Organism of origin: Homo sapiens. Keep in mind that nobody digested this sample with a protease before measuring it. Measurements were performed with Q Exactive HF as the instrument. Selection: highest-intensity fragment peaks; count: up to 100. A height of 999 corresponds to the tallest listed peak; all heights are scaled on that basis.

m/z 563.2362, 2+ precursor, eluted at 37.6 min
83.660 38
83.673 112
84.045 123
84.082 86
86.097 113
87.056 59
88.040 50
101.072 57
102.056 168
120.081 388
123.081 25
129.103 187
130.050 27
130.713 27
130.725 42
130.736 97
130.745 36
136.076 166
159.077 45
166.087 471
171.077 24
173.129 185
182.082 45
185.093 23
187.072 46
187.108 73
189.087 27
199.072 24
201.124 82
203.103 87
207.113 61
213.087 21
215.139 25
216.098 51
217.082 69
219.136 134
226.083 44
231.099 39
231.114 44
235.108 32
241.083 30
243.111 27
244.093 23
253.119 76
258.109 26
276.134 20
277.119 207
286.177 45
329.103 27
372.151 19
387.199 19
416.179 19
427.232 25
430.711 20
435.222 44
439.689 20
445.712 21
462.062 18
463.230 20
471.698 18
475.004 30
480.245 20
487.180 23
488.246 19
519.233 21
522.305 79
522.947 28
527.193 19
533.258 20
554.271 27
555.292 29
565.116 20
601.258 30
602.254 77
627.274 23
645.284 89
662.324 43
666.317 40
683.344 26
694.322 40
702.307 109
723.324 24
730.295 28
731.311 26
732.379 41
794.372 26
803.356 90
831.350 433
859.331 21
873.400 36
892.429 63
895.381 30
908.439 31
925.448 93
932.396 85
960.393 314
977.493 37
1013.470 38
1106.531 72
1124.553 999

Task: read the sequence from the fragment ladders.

Neutral precursor mass: 1124.458 Da, from m/z 563.2362 at charge 2+.

b series read N-terminus first; origin at a proton (1.007):
b2 231.099: +230.092 = a gap, perhaps E + T, or M + V
b3 387.199: +156.100 = R
b5 645.284: +258.085 = possibly E + E
b6 702.307: +57.023 = G
b7 831.350: +129.043 = E
b8 960.393: +129.043 = E
Subtract the last b ion from the whole peptide (MH+, less water): 147.06 = F

Combined: [gap 230.092]R[gap 258.085]GEEF. These steps give only the mass of each gap.

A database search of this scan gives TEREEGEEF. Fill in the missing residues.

TE weighs 230.090, for the gap of 230.092.
EE weighs 258.085, for the gap of 258.085.
Total: 1124.462 Da calculated, 1124.458 Da from the precursor.

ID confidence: high
Peaks accounted for:
84.05 → imm(E-18)
102.06 → imm(E)
120.08 → imm(F)
166.09 → y1
203.10 → a2
213.09 → b2-18
231.10 → b2
277.12 → y2-18
387.20 → b3
416.18 → b7^2
471.70 → b8-18^2
627.27 → b5-18
645.28 → b5
702.31 → b6
803.36 → a7
831.35 → b7
895.38 → y7
932.40 → a8
960.39 → b8